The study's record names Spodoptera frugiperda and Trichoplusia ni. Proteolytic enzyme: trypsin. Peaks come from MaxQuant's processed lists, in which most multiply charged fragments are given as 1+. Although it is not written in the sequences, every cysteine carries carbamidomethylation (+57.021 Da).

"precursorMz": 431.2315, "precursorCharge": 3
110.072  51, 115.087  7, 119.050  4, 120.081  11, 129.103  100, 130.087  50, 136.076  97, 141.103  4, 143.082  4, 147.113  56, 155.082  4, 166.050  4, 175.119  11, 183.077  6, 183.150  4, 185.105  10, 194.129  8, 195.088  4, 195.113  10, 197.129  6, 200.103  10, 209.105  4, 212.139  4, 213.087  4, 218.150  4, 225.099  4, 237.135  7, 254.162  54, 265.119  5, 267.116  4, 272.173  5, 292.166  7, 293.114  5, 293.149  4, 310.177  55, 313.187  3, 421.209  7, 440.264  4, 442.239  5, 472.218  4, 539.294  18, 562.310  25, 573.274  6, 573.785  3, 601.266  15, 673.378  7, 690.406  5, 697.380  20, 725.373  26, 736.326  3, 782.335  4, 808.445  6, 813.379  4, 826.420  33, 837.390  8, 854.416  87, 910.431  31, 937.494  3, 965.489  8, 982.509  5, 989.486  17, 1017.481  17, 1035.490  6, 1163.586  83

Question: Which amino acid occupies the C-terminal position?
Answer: It is lysine (K).

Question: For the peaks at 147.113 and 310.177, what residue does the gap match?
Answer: The match is tyrosine (Y): gap 163.064, residue mass 163.063.

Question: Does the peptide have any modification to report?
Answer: No.

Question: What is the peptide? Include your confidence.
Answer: KPRPPNYEYK, 0.99

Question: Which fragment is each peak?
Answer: 129.103 (y1-18); 136.076 (immonium Y); 1163.586 (y9); 147.113 (y1); 310.177 (y2); 130.087 (y1-17); 910.431 (y7); 725.373 (internal PRPPNY); 562.310 (internal PRPPN); 601.266 (internal PPNYE); 965.489 (b8-17); 673.378 (b6-17); 292.166 (y2-18); 421.209 (y3-18); 690.406 (b6); 982.509 (b8); 293.149 (y2-17); 472.218 (internal PPNY); 813.379 (y6); 573.785 (y9-17^2)

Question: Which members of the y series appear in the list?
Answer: y1, y2, y6, y7 and y9.

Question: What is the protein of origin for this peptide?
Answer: Uncharacterized protein CG7065 isoform X1 (LOC118262423, A0A9R0CUE5, Spodoptera frugiperda), residues 421 to 430; number of other genes with the same peptide: 1.

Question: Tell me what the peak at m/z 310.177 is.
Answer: Ion: y2. m/z: 310.177. Corresponds to the last 2 residues (YK), charge 1+.